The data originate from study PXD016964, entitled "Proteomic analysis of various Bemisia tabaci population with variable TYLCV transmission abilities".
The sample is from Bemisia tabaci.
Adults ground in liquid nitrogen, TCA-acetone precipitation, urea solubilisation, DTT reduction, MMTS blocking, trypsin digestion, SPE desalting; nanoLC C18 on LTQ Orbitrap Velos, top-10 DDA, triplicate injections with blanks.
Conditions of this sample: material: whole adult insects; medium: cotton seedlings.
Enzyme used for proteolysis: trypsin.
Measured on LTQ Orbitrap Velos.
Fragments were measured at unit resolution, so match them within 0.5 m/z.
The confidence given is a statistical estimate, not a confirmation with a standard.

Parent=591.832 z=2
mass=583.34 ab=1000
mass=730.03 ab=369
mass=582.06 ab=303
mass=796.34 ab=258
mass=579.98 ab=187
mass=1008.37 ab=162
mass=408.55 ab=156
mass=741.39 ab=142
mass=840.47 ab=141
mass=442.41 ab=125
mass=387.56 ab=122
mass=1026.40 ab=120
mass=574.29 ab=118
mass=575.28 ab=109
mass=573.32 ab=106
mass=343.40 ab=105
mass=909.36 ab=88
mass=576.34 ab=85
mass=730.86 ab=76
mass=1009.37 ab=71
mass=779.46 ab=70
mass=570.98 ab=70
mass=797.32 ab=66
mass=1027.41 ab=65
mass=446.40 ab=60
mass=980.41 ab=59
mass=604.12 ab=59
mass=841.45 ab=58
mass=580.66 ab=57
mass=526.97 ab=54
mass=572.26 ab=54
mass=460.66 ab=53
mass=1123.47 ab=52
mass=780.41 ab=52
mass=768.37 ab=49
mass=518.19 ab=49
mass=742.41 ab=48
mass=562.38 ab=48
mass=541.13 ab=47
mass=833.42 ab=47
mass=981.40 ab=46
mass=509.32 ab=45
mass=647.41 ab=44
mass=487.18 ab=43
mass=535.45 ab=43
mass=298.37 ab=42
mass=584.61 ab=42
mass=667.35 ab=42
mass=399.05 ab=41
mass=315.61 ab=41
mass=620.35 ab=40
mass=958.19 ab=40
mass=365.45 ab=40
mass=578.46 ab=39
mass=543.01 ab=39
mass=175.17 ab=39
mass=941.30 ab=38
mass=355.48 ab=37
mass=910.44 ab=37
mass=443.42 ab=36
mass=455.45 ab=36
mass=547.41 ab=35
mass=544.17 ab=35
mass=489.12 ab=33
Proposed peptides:
- RGEVPQELVR, 99%
Formula: C50H87N17O16; Matched intensity: 29%; Cleavages seen: 7 of 9; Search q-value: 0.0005; Protein match: Uncharacterized protein (BEMITA_LOCUS12405, A0A9P0F686); Taxon: Bemisia tabaci
Labelled peaks:
- 796.34: b7
- 1008.37: b9
- 741.39: y6
- 840.47: y7
- 442.41: b4
- 1026.40: y9
- 343.40: b3
- 909.36: b8
- 1009.37: b9 M+1
- 779.46: b7-NH3
- 797.32: b7 M+1
- 1027.41: y9 M+1
- 841.45: y7 M+1
- 768.37: a7
- 742.41: y6 M+1
- 667.35: b6
- 175.17: y1
- 910.44: b8 M+1
- 443.42: b4 M+1